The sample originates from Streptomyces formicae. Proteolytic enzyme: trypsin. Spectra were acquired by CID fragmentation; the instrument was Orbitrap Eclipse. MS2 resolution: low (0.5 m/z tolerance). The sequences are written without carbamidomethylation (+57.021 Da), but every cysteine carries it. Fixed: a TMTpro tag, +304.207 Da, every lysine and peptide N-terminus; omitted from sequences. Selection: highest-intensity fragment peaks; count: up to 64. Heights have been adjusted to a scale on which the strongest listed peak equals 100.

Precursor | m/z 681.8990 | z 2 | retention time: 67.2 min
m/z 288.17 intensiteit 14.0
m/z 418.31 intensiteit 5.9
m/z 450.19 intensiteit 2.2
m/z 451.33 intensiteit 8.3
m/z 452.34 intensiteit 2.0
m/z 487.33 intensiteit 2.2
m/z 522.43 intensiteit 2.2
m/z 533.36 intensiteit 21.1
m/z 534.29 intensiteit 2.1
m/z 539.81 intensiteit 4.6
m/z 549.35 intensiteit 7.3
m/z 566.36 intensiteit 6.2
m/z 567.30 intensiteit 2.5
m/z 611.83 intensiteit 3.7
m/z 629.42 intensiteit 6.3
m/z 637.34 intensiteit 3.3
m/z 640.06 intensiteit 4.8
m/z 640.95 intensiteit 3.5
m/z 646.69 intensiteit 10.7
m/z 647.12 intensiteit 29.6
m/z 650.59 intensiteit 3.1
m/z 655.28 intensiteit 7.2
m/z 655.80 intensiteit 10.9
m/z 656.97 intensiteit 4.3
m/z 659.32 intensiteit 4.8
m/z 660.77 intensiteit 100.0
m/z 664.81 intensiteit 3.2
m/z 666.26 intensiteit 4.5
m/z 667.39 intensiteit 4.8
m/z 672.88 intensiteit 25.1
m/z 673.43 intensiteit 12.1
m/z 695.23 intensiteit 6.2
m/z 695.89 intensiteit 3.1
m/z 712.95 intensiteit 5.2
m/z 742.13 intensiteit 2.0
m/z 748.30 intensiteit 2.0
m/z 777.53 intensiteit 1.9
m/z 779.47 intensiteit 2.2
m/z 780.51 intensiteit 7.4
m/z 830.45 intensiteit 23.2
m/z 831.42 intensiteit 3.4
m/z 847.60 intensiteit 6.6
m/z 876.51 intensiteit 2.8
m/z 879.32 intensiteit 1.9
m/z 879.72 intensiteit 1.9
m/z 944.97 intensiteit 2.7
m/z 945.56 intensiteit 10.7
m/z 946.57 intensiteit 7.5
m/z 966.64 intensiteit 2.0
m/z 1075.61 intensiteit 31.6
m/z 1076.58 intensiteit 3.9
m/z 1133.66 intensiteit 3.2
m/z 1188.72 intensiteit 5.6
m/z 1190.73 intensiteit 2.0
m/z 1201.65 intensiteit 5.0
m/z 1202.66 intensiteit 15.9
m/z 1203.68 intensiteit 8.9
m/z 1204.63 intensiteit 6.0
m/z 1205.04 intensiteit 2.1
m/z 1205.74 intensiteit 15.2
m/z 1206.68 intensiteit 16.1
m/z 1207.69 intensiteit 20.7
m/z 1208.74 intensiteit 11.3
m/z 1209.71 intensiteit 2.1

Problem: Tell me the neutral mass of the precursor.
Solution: 1361.783 Da, from (m/z − 1.00728) × 2.

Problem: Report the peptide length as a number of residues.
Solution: Residues: 10.

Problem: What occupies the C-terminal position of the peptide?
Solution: R, arginine.

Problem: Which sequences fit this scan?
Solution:
  LDSGAVVEIR (almost certain, 99%)

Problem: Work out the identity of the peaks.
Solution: 288.17 -> y2 | 418.31 -> b1 | 533.36 -> b2 | 534.29 -> b2+i | 659.32 -> b4-H2O | 672.88 -> precursor-H2O²⁺ | 830.45 -> y8 | 831.42 -> y8+i | 847.60 -> b6 | 945.56 -> y9 | 946.57 -> b7 | 1075.61 -> b8 | 1076.58 -> b8+i | 1188.72 -> b9